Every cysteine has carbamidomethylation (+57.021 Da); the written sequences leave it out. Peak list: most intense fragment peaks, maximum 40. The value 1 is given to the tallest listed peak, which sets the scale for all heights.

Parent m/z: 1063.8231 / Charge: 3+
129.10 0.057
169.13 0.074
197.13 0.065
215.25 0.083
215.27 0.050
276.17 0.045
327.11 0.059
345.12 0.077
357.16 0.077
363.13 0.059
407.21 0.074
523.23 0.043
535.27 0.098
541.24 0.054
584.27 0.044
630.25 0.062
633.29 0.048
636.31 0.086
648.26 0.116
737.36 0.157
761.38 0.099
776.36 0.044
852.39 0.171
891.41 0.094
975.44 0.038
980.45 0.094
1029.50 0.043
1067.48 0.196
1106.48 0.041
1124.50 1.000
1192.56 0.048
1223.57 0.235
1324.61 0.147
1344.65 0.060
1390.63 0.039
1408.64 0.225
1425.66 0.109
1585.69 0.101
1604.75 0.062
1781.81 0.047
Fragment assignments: y2 276.17, y3 407.21, y5 535.27, y6 636.31, y7 737.36, y8 852.39, y9 980.45, y10 1067.48, y11 1124.50, y12 1223.57, y13 1324.61, y14 1425.66, y15 1585.69, y17 1781.81, y17²⁺ 891.41, b4 363.13, b7 648.26, b8 776.36, b11 1029.50, b12 1192.56, b14 1408.64, b16 1604.75, y11-H2O 1106.48, b4-H2O 345.12, b7-CH4SO 584.27, b7-H2O 630.25, b14-CH4SO 1344.65, b14-H2O 1390.63, PV-CO internal 169.13, PV internal 197.13, PVC internal 357.16, PGVYSE internal 633.29
Plausible peptides:
1) ASGM(ox)EGVKPGVYSEPVCTTVGSQDTTGAMTR (prob. 0.99)
Formula: C130H213N37O50S3
Theoretical neutral mass: 3188.4424 Da
Matched intensity: 89%
Bond coverage: 19 of 30
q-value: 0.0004
Precursor neutral mass: 3188.447 Da
Residues the ladder does not order: A1-M4, E5-V7, P9-V11, S13-E14, P15-V16, G27-A28, T30-R31

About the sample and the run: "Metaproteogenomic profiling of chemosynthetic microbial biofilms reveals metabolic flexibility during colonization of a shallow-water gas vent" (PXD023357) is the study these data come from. Proteins were proteolysed with trypsin.